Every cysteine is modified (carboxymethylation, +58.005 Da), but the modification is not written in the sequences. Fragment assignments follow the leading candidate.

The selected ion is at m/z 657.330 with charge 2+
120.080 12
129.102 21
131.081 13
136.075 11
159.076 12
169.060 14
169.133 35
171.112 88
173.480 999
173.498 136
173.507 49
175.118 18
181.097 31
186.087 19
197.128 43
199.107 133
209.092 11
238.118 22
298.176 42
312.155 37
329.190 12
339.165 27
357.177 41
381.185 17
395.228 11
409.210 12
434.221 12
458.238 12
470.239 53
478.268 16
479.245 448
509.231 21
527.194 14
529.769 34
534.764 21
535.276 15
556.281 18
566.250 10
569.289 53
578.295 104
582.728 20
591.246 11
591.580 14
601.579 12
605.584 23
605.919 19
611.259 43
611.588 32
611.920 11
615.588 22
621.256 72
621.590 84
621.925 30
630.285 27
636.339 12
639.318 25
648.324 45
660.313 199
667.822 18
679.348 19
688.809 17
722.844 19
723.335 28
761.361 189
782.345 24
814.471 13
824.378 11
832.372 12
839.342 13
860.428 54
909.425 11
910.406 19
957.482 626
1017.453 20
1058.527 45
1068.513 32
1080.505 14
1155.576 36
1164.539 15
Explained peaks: {"y_1": 175.12, "y_3": 434.22, "y_5": 660.31, "y_6": 761.36, "y_6^2+": 381.19, "y_7": 860.43, "y_8": 957.48, "y_8^2+": 479.25, "y_9": 1058.53, "y_9^2+": 529.77, "y_10": 1155.58, "y_10^2+": 578.30, "b_2": 159.08, "b_4": 357.18, "y_8-H2O^2+": 470.24, "y_10-H2O^2+": 569.29, "b_3-H2O": 238.12, "b_4-H2O": 339.17, "b_7-H2O": 636.34, "a_2": 131.08, "p-H2O^2+": 648.32, "int. PV-CO": 169.13, "int. TP-CO": 171.11, "int. TP-H2O": 181.10, "int. PV": 197.13, "int. TP": 199.11, "int. TPV": 298.18, "int. PTPV": 395.23}
ID: GTPTPVTPEMQR [confident, 99%]
Molecular formula: C55H92N16O19S | Monoisotopic mass: 1312.6445 Da | Matched intensity: 53% | Cleavages seen: 8 of 11 | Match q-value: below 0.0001 | Precursor neutral mass: 1312.645 Da | Residues the ladder does not order: G1-T2, P8-E9, M10-Q11

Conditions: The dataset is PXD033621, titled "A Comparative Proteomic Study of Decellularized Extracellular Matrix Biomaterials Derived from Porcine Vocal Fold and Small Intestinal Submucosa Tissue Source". The sample material stems from Sus scrofa. Experimental condition: material: vocal fold; treatment: native (not decellularized). Protease for the digest: trypsin. Instrument: Orbitrap Fusion.